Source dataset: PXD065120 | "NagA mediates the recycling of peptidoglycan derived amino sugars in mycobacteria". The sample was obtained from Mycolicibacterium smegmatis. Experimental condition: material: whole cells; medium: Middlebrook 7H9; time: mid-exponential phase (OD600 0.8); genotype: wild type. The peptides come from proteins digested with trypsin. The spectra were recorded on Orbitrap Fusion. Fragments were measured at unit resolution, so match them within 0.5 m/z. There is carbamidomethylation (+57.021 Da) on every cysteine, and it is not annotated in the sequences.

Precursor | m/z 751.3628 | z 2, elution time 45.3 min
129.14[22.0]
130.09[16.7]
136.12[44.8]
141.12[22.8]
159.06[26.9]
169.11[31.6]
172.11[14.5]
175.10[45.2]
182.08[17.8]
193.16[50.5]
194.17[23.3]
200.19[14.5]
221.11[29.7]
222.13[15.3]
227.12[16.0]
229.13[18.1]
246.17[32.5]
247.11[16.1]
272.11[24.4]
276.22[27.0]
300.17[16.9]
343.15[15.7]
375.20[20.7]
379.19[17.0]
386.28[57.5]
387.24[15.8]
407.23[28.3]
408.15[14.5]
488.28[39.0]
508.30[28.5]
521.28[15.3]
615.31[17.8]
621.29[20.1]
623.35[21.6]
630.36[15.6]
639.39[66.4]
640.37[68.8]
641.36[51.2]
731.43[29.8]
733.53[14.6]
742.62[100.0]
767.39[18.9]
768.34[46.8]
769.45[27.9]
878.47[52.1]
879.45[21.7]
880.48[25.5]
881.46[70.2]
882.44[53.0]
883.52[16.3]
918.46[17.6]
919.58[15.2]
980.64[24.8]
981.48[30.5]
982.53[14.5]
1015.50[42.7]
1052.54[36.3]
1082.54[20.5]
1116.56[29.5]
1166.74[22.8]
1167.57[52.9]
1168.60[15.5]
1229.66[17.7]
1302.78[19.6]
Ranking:
#1 QAWTHFQDIEAR [0.99]
PTMs: none | Theoretical neutral mass: 1500.7110 Da | Mass error: +0.0 ppm | Explained intensity: 37% | Protein's organism: Mycolicibacterium smegmatis | Measured neutral mass: 1500.711 Da | Residues whose order the peaks leave open: Q1-A2, Q7-D8
Annotated peaks: imm W (159.06); a2 (172.11); y1 (175.10); b2-H2O (182.08); b2 (200.19); y2-NH3 (229.13); y2 (246.17); y3 (375.20); b3 (386.28); b3 iso1 (387.24); y4 (488.28); y8²⁺ (508.30); y6 (731.43); prec-H2O²⁺ (742.62); y7 (878.47); y7 iso1 (879.45); b7-H2O (881.46); y8 (1015.50); y9 (1116.56); y10 (1302.78)